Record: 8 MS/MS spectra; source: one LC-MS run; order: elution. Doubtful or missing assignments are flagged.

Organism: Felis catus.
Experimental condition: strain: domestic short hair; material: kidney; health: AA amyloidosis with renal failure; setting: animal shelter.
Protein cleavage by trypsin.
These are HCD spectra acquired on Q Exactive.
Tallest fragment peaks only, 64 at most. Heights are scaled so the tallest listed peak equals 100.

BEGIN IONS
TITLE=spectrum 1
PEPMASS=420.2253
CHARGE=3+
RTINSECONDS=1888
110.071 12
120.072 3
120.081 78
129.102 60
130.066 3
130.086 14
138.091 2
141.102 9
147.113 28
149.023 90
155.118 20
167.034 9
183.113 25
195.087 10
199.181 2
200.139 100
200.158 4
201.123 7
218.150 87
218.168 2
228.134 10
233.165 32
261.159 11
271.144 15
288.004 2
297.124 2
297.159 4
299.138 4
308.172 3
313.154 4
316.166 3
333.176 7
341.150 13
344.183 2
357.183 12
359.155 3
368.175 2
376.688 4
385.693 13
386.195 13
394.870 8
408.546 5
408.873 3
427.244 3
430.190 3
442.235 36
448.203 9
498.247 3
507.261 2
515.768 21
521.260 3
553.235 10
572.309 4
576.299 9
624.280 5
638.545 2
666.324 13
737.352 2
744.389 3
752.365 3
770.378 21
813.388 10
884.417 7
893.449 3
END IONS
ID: NLFLGHKDDAK with an M+1 precursor
Confidence in the match: near certain, 99%
Also possible: none close
Formula: C56H88N16O17 | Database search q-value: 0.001 | Observed mass: 1257.654 Da (M+1 peak) | Order taken from the database: none
Fragment matches: [(110.071, "imm(H)"), (120.081, "imm(F)"), (129.102, "y1-H2O"), (130.086, "y1-NH3"), (147.113, "y1"), (195.087, "int. GH"), (200.139, "a2"), (201.123, "y2-NH3"), (218.150, "y2"), (228.134, "b2"), (233.165, "int. LF-CO"), (261.159, "int. LF"), (308.172, "int. LGH"), (333.176, "y3"), (344.183, "y9+++"), (357.183, "y6++"), (359.155, "int. KDD"), (376.688, "y7-H2O++"), (385.693, "y7++"), (386.195, "y7++ M+1"), (430.190, "y4-H2O"), (442.235, "y8++"), (448.203, "y4"), (507.261, "y9-NH3++"), (515.768, "y9++"), (572.309, "y10++"), (576.299, "y5"), (752.365, "y7-H2O"), (770.378, "y7")]

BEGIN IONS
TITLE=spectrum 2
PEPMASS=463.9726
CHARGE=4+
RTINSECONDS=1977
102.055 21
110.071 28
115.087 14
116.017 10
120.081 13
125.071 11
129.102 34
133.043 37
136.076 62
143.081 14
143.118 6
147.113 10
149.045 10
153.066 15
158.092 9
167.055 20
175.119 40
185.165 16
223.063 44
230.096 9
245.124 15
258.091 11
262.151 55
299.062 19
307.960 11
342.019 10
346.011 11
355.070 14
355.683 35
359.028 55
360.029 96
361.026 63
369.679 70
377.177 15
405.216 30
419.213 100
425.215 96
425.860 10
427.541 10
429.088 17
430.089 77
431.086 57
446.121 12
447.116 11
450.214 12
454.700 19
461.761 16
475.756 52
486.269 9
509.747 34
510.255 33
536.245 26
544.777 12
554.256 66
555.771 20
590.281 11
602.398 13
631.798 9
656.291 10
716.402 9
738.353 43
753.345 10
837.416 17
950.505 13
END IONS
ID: ITRDDHVIC(cam)STEYSR with an M+1 precursor
Confidence in the match: near certain, 99%
Also possible: none close
Formula: C76H122N24O28S | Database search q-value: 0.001 | Observed mass: 1851.861 Da (M+1 peak) | Order taken from the database: I1-D4, D5-H6, S10-T11
Fragment matches: [(102.055, "imm(E)"), (110.071, "imm(H)"), (133.043, "imm(C(cam))"), (136.076, "imm(Y)"), (158.092, "y1-NH3"), (175.119, "y1"), (245.124, "y2-NH3"), (262.151, "y2"), (369.679, "b6++"), (419.213, "b7++"), (425.215, "y3"), (475.756, "b8++"), (486.269, "b4"), (536.245, "y4-H2O"), (554.256, "y4"), (555.771, "b9++"), (590.281, "b10-H2O++"), (738.353, "b6"), (837.416, "b7"), (950.505, "b8")]

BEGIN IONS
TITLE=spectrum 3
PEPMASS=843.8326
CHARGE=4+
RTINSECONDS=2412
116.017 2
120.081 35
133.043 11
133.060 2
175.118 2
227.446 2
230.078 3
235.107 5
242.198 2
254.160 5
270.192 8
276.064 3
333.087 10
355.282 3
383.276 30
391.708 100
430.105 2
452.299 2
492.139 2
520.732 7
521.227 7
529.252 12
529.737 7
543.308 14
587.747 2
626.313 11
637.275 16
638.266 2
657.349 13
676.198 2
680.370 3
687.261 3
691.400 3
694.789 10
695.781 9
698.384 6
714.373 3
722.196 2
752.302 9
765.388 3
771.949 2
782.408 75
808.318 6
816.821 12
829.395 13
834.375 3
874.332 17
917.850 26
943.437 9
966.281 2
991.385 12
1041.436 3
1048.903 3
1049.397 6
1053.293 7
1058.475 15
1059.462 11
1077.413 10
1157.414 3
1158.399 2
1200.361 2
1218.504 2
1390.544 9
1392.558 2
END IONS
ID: RLLC(cam)NGDNDC(cam)GDFSDEDDC(cam)ESDPRPPC(cam)R with an M+1 precursor
Confidence in the match: near certain, 99%
Also possible: none close
Formula: C130H199N43O55S4 | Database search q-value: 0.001 | Observed mass: 3371.301 Da (M+1 peak) | Order taken from the database: R1-L2, C19-D22, P23-R24, P25-C27
Fragment matches: [(120.081, "imm(F)"), (133.043, "imm(C(cam))"), (175.118, "y1"), (230.078, "int. DN"), (235.107, "int. FS"), (242.198, "a2"), (254.160, "int. PR"), (270.192, "b2"), (276.064, "int. DC(cam)"), (333.087, "int. DC(cam)G"), (355.282, "a3"), (383.276, "b3"), (391.708, "y6++"), (492.139, "int. DC(cam)ES"), (520.732, "b9-H2O++"), (521.227, "b9-NH3++"), (529.252, "y4"), (529.737, "b9++"), (543.308, "b4"), (637.275, "y10++"), (638.266, "b11++"), (657.349, "b5"), (687.261, "b12-NH3++"), (694.789, "y11++"), (695.781, "b12++"), (714.373, "b6"), (752.302, "y12++"), (765.388, "y6-NH3"), (771.949, "y19+++"), (782.408, "y6"), (808.318, "y13-NH3++"), (816.821, "y13++"), (829.395, "b7"), (874.332, "y14++"), (917.850, "y15++"), (943.437, "b8"), (991.385, "y16++"), (1041.436, "b9-NH3"), (1048.903, "y17++"), (1049.397, "y17++ M+1"), (1058.475, "b9"), (1077.413, "y18++"), (1157.414, "y19++"), (1218.504, "b10"), (1390.544, "b12")]

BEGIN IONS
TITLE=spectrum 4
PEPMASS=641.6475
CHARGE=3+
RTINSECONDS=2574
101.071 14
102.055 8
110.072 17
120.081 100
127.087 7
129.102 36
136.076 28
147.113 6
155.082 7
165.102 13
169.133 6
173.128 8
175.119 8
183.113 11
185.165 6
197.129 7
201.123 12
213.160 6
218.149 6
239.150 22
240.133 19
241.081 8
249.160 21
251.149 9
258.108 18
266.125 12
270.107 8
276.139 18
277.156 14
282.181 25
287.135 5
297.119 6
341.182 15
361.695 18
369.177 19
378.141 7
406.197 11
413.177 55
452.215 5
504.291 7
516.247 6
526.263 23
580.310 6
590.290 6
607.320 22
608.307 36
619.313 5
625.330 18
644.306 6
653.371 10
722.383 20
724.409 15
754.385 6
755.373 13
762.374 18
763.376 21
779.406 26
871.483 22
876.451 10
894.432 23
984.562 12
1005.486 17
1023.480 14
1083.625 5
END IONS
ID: QKPDGVFQEDGPVIHQE
Confidence in the match: very likely, 90%
Also possible: none close
Formula: C84H127N23O29 | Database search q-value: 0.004 | Observed mass: 1921.921 Da | Peptide ends: one end was not made by the enzyme | Order taken from the database: Q1-G5, F7-Q8, P12-I14, H15-E17
Fragment matches: [(101.071, "a1"), (102.055, "imm(E)"), (110.072, "imm(H)"), (120.081, "b2-H2O++"), (127.087, "int. GP-CO"), (155.082, "int. GP"), (169.133, "int. PV-CO"), (185.165, "int. VI-CO"), (197.129, "int. PV"), (213.160, "int. VI"), (239.150, "b2-H2O"), (240.133, "b2-NH3"), (251.149, "int. IH"), (258.108, "y2-H2O"), (266.125, "int. HQ"), (270.107, "int. PDG"), (341.182, "int. KPD"), (361.695, "y6++"), (369.177, "int. PDGV"), (413.177, "y3"), (452.215, "b4-NH3"), (516.247, "int. PDGVF"), (526.263, "b5"), (607.320, "b6-H2O"), (608.307, "b6-NH3"), (625.330, "b6"), (644.306, "int. PDGVFQ"), (722.383, "y6"), (754.385, "b7-H2O"), (755.373, "b7-NH3"), (762.374, "y7-NH3"), (779.406, "y7"), (894.432, "y8"), (1023.480, "y9")]

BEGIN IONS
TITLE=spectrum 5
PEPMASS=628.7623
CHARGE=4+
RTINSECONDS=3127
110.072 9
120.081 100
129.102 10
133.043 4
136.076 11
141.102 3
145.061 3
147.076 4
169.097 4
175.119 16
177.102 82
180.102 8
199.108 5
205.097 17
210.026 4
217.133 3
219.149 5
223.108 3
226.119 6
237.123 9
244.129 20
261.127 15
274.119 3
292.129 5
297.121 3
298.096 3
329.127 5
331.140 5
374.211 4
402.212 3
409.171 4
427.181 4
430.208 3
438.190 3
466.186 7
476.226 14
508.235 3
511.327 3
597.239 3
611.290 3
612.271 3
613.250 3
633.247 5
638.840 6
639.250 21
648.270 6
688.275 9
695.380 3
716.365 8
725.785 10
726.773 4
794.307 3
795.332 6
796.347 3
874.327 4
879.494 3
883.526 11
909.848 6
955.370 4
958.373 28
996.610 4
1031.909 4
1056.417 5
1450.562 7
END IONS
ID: GFSGVFPAC(cam)HPC(cam)HTC(cam)FGDWDR with an M+2 precursor
Confidence in the match: near certain, 99%
Also possible: none close
Formula: C110H148N32O31S3 | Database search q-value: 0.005 | Observed mass: 2511.020 Da (M+2 peak) | Order taken from the database: G1-F2, G4-V5, P11-C12, G17-D18, W19-D20
Fragment matches: [(110.072, "imm(H)"), (120.081, "imm(F)"), (133.043, "imm(C(cam))"), (141.102, "int. PA-CO"), (145.061, "int. SG"), (169.097, "int. PA"), (175.119, "y1"), (177.102, "a2"), (205.097, "b2"), (226.119, "int. SGV-H2O"), (244.129, "int. SGV"), (274.119, "b3-H2O"), (292.129, "b3"), (298.096, "int. C(cam)H"), (329.127, "int. PAC(cam)"), (331.140, "b4-H2O"), (430.208, "b5-H2O"), (466.186, "int. PAC(cam)H"), (476.226, "y3"), (597.239, "y9++"), (639.250, "y15+++"), (648.270, "y5"), (688.275, "y16+++"), (725.785, "y11++"), (794.307, "y12++"), (795.332, "y6"), (874.327, "y13++"), (909.848, "y14++"), (955.370, "y7"), (958.373, "y15++"), (1031.909, "y16++"), (1056.417, "y8"), (1450.562, "y11")]

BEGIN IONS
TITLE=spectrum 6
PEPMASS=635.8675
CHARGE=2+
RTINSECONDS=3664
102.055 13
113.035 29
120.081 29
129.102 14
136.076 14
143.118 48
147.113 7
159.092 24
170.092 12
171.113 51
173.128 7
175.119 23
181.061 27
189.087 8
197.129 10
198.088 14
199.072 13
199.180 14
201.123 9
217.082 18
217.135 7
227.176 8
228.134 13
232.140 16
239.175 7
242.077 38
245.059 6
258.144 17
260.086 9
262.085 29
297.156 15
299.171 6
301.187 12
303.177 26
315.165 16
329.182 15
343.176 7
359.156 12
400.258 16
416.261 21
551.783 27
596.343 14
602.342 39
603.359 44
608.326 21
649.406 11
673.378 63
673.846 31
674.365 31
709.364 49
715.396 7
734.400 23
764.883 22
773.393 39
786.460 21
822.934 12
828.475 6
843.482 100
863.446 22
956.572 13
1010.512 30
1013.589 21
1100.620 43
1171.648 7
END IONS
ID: VASGLGLAWIAGR
Confidence in the match: likely, 75%
Also possible: none close
Observed mass: 1269.720 Da
Fragment matches: [(143.118, "a2"), (159.092, "imm(W)"), (171.113, "b2"), (175.119, "y1"), (228.134, "int. GLG"), (232.140, "y2"), (258.144, "b3"), (297.156, "b4-H2O"), (303.177, "y3"), (315.165, "b4"), (329.182, "int. ASGL"), (416.261, "y4"), (602.342, "y5"), (673.378, "y6"), (786.460, "y7"), (843.482, "y8"), (956.572, "y9"), (1013.589, "y10"), (1100.620, "y11"), (1171.648, "y12")]

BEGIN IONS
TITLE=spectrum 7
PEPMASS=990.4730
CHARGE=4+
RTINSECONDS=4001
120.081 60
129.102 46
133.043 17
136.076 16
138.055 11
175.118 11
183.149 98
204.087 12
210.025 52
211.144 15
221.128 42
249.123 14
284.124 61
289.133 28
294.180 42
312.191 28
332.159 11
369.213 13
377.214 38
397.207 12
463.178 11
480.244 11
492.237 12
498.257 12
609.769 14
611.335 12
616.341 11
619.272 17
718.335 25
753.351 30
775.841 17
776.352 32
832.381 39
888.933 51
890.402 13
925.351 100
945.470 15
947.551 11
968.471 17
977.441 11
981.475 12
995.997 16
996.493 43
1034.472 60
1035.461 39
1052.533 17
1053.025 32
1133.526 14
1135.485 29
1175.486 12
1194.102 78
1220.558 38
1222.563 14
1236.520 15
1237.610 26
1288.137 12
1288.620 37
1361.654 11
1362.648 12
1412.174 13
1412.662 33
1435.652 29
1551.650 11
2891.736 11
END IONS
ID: KC(cam)PDYTC(cam)PITFTSPADITILLDGSASVGSHNFDTTR with an M+1 precursor
Confidence in the match: near certain, 99%
Also possible: none close
Formula: C171H265N45O59S2 | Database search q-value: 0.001 | Observed mass: 3957.863 Da (M+1 peak) | Order taken from the database: K1-C2, P3-C7, P8-I9, P14-D16, G23-A25, N31-F32
Fragment matches: [(120.081, "imm(F)"), (133.043, "imm(C(cam))"), (136.076, "imm(Y)"), (175.118, "y1"), (183.149, "int. PI-CO"), (211.144, "int. PI"), (221.128, "int. TF-CO"), (249.123, "int. TF"), (284.124, "int. PAD"), (289.133, "b2"), (294.180, "int. PIT-H2O"), (312.191, "int. PIT"), (377.214, "y3"), (397.207, "int. PADI"), (463.178, "b7++"), (492.237, "y4"), (498.257, "int. PADIT"), (609.769, "b10-H2O++"), (611.335, "int. PADITI"), (718.335, "y14++"), (753.351, "y6"), (775.841, "y15++"), (832.381, "y16++"), (888.933, "y17++"), (890.402, "y7"), (925.351, "b7"), (945.470, "y18++"), (977.441, "y8"), (995.997, "y19++"), (996.493, "y19++ M+1"), (1034.472, "y9"), (1052.533, "y20++"), (1133.526, "y10"), (1135.485, "b9"), (1194.102, "y23++"), (1220.558, "y11"), (1236.520, "b10"), (1237.610, "y24++"), (1288.137, "y25++"), (1361.654, "y26++"), (1412.174, "y27++"), (1435.652, "y14")]

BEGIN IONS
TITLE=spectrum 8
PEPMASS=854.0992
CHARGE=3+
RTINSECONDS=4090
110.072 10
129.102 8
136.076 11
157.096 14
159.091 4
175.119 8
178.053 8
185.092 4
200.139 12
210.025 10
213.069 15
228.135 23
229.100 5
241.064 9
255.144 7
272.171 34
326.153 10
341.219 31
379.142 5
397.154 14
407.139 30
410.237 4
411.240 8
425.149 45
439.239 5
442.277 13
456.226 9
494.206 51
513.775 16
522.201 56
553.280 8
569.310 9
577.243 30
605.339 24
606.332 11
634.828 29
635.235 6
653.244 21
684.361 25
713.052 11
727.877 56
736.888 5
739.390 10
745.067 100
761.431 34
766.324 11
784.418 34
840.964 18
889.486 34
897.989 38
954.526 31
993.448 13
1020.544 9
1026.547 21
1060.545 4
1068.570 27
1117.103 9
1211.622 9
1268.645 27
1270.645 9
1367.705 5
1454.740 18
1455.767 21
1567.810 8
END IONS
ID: C(pyrocam)PSPPMINLISVGGQHQGVYGLPR
Confidence in the match: likely, 75%
Also possible: none close
Observed mass: 2559.276 Da
Fragment matches: [(110.072, "imm(H)"), (129.102, "int. VG-CO"), (136.076, "imm(Y)"), (157.096, "int. VG"), (175.119, "y1"), (185.092, "int. PS"), (200.139, "int. IN-CO"), (213.069, "a2"), (228.135, "int. IN"), (229.100, "int. PM"), (241.064, "b2"), (255.144, "y2-NH3"), (272.171, "y2"), (326.153, "int. PPM"), (341.219, "int. INL"), (397.154, "a4"), (407.139, "b4-H2O"), (425.149, "b4"), (439.239, "int. PPMI"), (442.277, "y4"), (456.226, "int. PMIN"), (494.206, "a5"), (513.775, "y9++"), (522.201, "b5"), (553.280, "int. PPMIN"), (569.310, "int. PMINL"), (605.339, "y5"), (634.828, "y12++"), (635.235, "b6-H2O"), (653.244, "b6"), (684.361, "y13++"), (727.877, "y14++"), (745.067, "y21+++"), (761.431, "y7"), (766.324, "b7"), (784.418, "y15++"), (840.964, "y16++"), (889.486, "y8"), (897.989, "y17++"), (954.526, "y18++"), (993.448, "b9"), (1026.547, "y9"), (1068.570, "y20++"), (1117.103, "y21++"), (1211.622, "y11"), (1268.645, "y12"), (1367.705, "y13"), (1454.740, "y14")]